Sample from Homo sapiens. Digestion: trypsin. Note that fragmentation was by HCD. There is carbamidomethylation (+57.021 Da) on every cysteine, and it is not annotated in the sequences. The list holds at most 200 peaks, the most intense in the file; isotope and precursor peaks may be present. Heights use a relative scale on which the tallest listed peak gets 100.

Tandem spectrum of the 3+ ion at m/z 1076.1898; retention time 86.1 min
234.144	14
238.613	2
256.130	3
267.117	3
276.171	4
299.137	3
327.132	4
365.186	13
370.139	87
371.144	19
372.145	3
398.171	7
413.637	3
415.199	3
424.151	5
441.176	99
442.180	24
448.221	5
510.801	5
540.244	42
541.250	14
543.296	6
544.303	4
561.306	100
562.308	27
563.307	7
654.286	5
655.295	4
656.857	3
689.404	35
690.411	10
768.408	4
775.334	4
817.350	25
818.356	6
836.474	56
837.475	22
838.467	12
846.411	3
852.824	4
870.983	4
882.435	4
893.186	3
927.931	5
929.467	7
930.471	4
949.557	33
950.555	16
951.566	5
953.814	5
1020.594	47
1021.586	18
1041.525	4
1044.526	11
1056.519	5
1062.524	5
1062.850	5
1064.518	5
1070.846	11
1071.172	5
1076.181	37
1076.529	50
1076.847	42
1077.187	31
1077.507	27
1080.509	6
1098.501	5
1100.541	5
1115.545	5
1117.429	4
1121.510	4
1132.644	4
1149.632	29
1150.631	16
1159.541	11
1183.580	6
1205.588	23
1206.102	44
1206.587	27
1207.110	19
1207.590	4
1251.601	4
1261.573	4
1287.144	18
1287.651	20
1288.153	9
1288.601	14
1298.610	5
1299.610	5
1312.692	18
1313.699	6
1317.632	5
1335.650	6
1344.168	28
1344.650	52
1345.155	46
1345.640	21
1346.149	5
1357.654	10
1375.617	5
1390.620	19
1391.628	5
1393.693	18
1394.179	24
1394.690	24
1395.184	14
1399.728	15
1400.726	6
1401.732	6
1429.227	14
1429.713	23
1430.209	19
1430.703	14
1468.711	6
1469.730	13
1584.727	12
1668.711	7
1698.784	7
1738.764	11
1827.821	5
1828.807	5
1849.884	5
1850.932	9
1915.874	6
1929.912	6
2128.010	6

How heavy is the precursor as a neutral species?
By the relation M = (m/z − 1.00728) × 3, M is 3225.548 Da.

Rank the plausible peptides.
(+43.01)-YYAVNYPLRDGIDDESYEAIFKPVMSK
ID confidence: 99%

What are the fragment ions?
| m/z | ion |
|---|---|
| 234.144 | y2 |
| 365.186 | y3 |
| 561.306 | y5 |
| 689.404 | y6 |
| 836.474 | y7 |
| 949.557 | y8 |
| 1020.594 | y9 |
| 510.801 | y9(2+) |
| 1149.632 | y10 |
| 1312.692 | y11 |
| 656.857 | y11(2+) |
| 1399.728 | y12 |
| 1100.541 | y19(2+) |
| 1205.588 | y21(2+) |
| 1287.144 | y22(2+) |
| 1344.168 | y23(2+) |
| 1393.693 | y24(2+) |
| 929.467 | y24(3+) |
| 1429.227 | y25(2+) |
| 370.139 | b2 |
| 441.176 | b3 |
| 540.244 | b4 |
| 654.286 | b5 |
| 817.350 | b6 |
| 1183.580 | b9 |
| 1298.610 | b10 |
| 1468.711 | b12 |
| 1698.784 | b14 |
| 1827.821 | b15 |
| 543.296 | y5-H2O |
| 927.931 | y16-NH3(2+) |
| 1335.650 | y23-NH3(2+) |
| 1076.181 | precursor(3+) |
| 276.171 | internal-FK |
| 415.199 | internal-PVMS |
| 448.221 | internal-YAVN |
| 371.144 | b2+i |
| 372.145 | b2+2i |
| 442.180 | b3+i |
| 541.250 | b4+i |
| 544.303 | y5-H2O+i |
| 562.308 | y5+i |
| 563.307 | y5+2i |
| 655.295 | b5+i |
| 690.411 | y6+i |
| 818.356 | b6+i |
| 837.475 | y7+i |
| 950.555 | y8+i |
| 951.566 | y8+2i |
| 1150.631 | y10+i |
| 1287.651 | y22(2+)+i |
| 1288.153 | y22(2+)+2i |
| 1299.610 | b10+i |
| 1313.699 | y11+i |
| 1400.726 | y12+i |
| 1401.732 | y12+2i |